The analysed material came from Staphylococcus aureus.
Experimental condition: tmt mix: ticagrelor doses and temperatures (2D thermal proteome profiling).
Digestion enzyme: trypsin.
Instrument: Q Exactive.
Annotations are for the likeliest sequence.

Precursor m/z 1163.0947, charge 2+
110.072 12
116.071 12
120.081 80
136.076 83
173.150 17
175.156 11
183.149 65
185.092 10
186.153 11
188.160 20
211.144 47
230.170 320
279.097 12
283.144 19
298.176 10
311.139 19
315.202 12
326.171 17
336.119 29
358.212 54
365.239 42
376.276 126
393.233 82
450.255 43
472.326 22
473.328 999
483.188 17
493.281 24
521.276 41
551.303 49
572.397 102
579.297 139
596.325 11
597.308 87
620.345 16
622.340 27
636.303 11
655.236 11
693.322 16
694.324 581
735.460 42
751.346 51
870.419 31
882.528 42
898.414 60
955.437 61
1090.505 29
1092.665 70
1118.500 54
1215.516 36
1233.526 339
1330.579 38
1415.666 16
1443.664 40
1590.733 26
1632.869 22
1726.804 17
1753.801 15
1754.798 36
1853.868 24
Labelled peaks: y1 376.276, y2 473.328, y3 572.397, y4 735.460, y5 882.528, y7 1092.665, b1 393.233, b2 450.255, b3 579.297, b4 694.324, b5 751.346, b6 898.414, b7 955.437, b8 1118.500, b9 1233.526, b10 1330.579, b11 1443.664, b12 1590.733, b13 1753.801, b9-H2O 1215.516, a1 365.239, a3 551.303, a6 870.419, a8 1090.505, a11 1415.666, int. PI-CO 183.149, int. PI 211.144, int. YD 279.097, int. FY-CO 283.144, int. FY 311.139, int. DPI 326.171, int. GYD 336.119, int. PIF 358.212, int. FGYD 483.188, int. PIFY 521.276, int. PIFYV 620.345, immonium F 120.081, immonium Y 136.076, intact tag 230.170
Sequence: [TMT6plex]-YGEN[Deamidated]GFGYDPIFYVPK[TMT6plex] (0.99)
Modified residues: a TMT 6/10/11-plex tag on the N-terminus, deamidation on N4 and a TMT 6/10/11-plex tag on K16
Chemical formula: C107[13C]8H159N19[15N]2O30
Error: -1.0 ppm
Matched intensity: 90%
Protein: dITP/XTP pyrophosphatase (SAV1152, P64309)
Protein positions: 144-159
Protein's organism: Staphylococcus aureus
Order not shown by the fragments: none